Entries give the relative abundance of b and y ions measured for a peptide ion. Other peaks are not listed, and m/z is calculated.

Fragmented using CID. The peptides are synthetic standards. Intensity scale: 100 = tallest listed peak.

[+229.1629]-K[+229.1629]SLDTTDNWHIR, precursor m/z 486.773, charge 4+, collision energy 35
<pre>
175.119: 7% y1
213.135: 8% y3^2+
288.203: 18% y2
294.218: 2% b1^2+
306.174: 10% y4^2+
314.491: 1% y7^3+
337.734: 3% b2^2+
363.196: 26% y5^2+
394.276: 6% b3^2+
420.709: 4% y6^2+
424.211: 2% y10^3+
425.262: 52% y3
451.789: 45% b4^2+
453.221: 6% y11^3+
471.233: 10% y7^2+
502.313: 14% b5^2+
521.757: 7% y8^2+
552.837: 17% b6^2+
579.270: 2% y9^2+
590.658: 7% b11^3+
610.350: 100% b7^2+
611.341: 24% y4
667.372: 74% b8^2+
725.384: 7% y5
760.411: 13% b9^2+
840.411: 4% y6
</pre>

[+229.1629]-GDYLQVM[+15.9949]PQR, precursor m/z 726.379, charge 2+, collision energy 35
<pre>
287.192: 10% b1
323.671: 2% y5^2+
400.230: 22% y3
402.219: 100% b2
547.266: 13% y4
565.282: 22% b3
583.287: 4% y9^2+
646.334: 14% y5
678.366: 35% b4
774.393: 17% y6
806.425: 37% b5
887.477: 9% y7
905.493: 52% b6
1050.540: 56% y8
1052.528: 47% b7
1149.581: 6% b8
1165.567: 5% y9
1277.640: 11% b9
</pre>

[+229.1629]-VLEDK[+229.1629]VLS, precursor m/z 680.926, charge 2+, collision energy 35
<pre>
329.239: 16% b1
442.323: 9% b2
522.329: 21% b5^2+
571.365: 66% b3
571.863: 34% b6^2+
628.405: 100% b7^2+
675.460: 22% y4
686.392: 25% b4
790.487: 11% y5
919.530: 9% y6
1032.614: 24% y7
1043.650: 1% b5
1142.719: 1% b6
</pre>

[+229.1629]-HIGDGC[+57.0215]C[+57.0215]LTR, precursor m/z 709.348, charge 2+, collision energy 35
<pre>
276.167: 1% y2
367.229: 28% b1
389.251: 2% y3
435.210: 1% b6^2+
469.695: 8% y8^2+
480.313: 22% b2
515.226: 7% b7^2+
526.237: 4% y9^2+
537.335: 4% b3
549.281: 2% y4
571.768: 3% b8^2+
622.292: 3% b9^2+
652.362: 99% b4
766.333: 100% y6
869.414: 4% b6
881.360: 4% y7
938.382: 37% y8
1029.444: 3% b7
1051.466: 26% y9
1142.528: 4% b8
1243.576: 5% b9
</pre>

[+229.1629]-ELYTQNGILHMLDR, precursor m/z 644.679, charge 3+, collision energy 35
<pre>
202.119: 6% y3^2+
290.146: 3% y2
336.168: 28% y5^2+
359.213: 14% b1
392.710: 14% y6^2+
403.230: 19% y3
449.252: 6% y7^2+
472.297: 19% b2
477.763: 11% y8^2+
534.270: 67% y4
598.814: 3% y10^2+
671.329: 86% y5
699.883: 31% b10^2+
736.408: 22% b4
765.403: 14% b11^2+
784.413: 100% y6
787.411: 3% y13^2+
821.945: 8% b12^2+
864.466: 22% b5
879.458: 61% b13^2+
897.497: 11% y7
954.519: 17% y8
978.509: 8% b6
1035.531: 36% b7
1068.562: 14% y9
1148.615: 14% b8
1261.699: 11% b9
</pre>

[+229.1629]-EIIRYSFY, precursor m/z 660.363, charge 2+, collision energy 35
<pre>
329.150: 9% y2
359.213: 20% b1
371.245: 23% b4^2+
452.776: 5% b5^2+
472.297: 20% b2
481.261: 1% y7^2+
496.292: 21% b6^2+
569.827: 41% b7^2+
579.245: 100% y4
585.381: 23% b3
735.346: 6% y5
741.482: 4% b4
848.430: 11% y6
961.514: 21% y7
991.577: 4% b6
1138.646: 2% b7
</pre>

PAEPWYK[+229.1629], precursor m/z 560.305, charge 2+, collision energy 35
<pre>
169.097: 7% b2
298.140: 35% b3
376.276: 29% y1
395.193: 7% b4
411.739: 43% y4^2+
476.260: 9% y5^2+
539.339: 26% y2
581.272: 3% b5
725.418: 8% y3
744.335: 9% b6
822.471: 100% y4
951.514: 6% y5
1022.551: 1% y6
</pre>

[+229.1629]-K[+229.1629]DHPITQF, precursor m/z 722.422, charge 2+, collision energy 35
<pre>
294.145: 2% y2
395.193: 4% y3
468.787: 10% b4^2+
508.277: 2% y4
525.329: 60% b5^2+
575.853: 24% b6^2+
587.428: 8% b1
605.329: 26% y5
639.882: 54% b7^2+
702.455: 100% b2
742.388: 24% y6
839.514: 51% b3
857.415: 2% y7
1049.651: 5% b5
1150.698: 1% b6
</pre>

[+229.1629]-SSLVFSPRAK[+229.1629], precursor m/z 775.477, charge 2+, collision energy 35
<pre>
317.202: 19% b1
376.276: 29% y1
394.253: 4% y5^2+
404.234: 36% b2
447.313: 13% y2
467.787: 4% y6^2+
517.318: 87% b3
552.324: 20% b8^2+
573.863: 14% y8^2+
587.843: 10% b9^2+
603.414: 1% y3
616.387: 100% b4
617.379: 25% y9^2+
700.467: 41% y4
763.455: 38% b5
787.499: 37% y5
850.487: 45% b6
934.567: 91% y6
1033.636: 99% y7
1103.641: 20% b8
1146.720: 49% y8
1174.678: 8% b9
1233.752: 27% y9
</pre>

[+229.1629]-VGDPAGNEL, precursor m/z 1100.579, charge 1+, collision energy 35
<pre>
329.239: 2% b1
386.260: 3% b2
501.287: 100% b3
600.299: 10% y6
669.377: 5% b5
726.398: 4% b6
772.347: 2% y8
840.441: 8% b7
969.484: 19% b8
</pre>

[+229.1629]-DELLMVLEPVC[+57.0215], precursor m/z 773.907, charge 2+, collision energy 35
<pre>
278.117: 5% y2
375.170: 59% y3
504.212: 15% y4
587.324: 6% b3
617.296: 17% y5
700.408: 6% b4
716.365: 9% y6
831.448: 10% b5
847.405: 5% y7
930.517: 26% b6
1043.601: 32% b7
1172.643: 100% b8
1368.765: 7% b10
</pre>

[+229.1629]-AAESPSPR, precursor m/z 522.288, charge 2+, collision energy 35
<pre>
175.119: 11% y1
272.172: 13% y2
301.207: 13% b1
359.204: 2% y3
372.244: 11% b2
456.257: 11% y4
501.287: 100% b3
543.289: 83% y5
588.319: 22% b4
672.331: 10% y6
685.372: 2% b5
743.368: 20% y7
772.404: 54% b6
869.457: 12% b7
</pre>

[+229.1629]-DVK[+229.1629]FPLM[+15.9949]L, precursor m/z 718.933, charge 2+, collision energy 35
<pre>
279.137: 4% y2
345.197: 21% b1
444.266: 5% b2
474.800: 32% b4^2+
489.274: 14% y4
523.326: 11% b5^2+
579.868: 100% b6^2+
636.343: 9% y5
653.386: 80% b7^2+
801.523: 14% b3
948.592: 36% b4
993.600: 7% y6
1092.669: 10% y7
1158.729: 5% b6
</pre>

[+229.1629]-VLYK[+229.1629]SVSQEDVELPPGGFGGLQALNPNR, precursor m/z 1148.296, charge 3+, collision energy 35
<pre>
386.215: 2% y3
500.258: 3% y4
525.342: 1% b5^2+
613.342: 1% y5
682.421: 2% b8^2+
684.379: 2% y6
699.368: 3% y14^2+
746.942: 3% b9^2+
747.894: 65% y15^2+
804.436: 28% y16^2+
812.437: 3% y7
853.990: 11% b11^2+
918.492: 33% y18^2+
962.644: 4% b4
975.053: 100% b13^2+
976.005: 15% y19^2+
1023.580: 6% b14^2+
1039.564: 3% y10
1040.526: 2% y20^2+
1072.106: 1% b15^2+
1100.617: 2% b16^2+
1104.556: 3% y21^2+
1129.128: 5% b17^2+
1186.633: 2% y11
1235.776: 1% b7
1243.654: 3% y12
1259.683: 2% b20^2+
1300.676: 4% y13
1316.225: 1% b21^2+
1363.835: 1% b8
1380.255: 4% b22^2+
1397.728: 9% y14
1415.773: 2% b23^2+
1472.315: 7% b24^2+
1492.878: 1% b9
1494.781: 62% y15
1501.283: 2% y26^2+
1529.337: 10% b25^2+
1557.825: 1% y27^2+
1607.905: 5% b10
1634.885: 2% b27^2+
1706.973: 2% b11
1736.908: 2% y17
1836.016: 7% b12
1949.100: 21% b13
1951.003: 6% y19
</pre>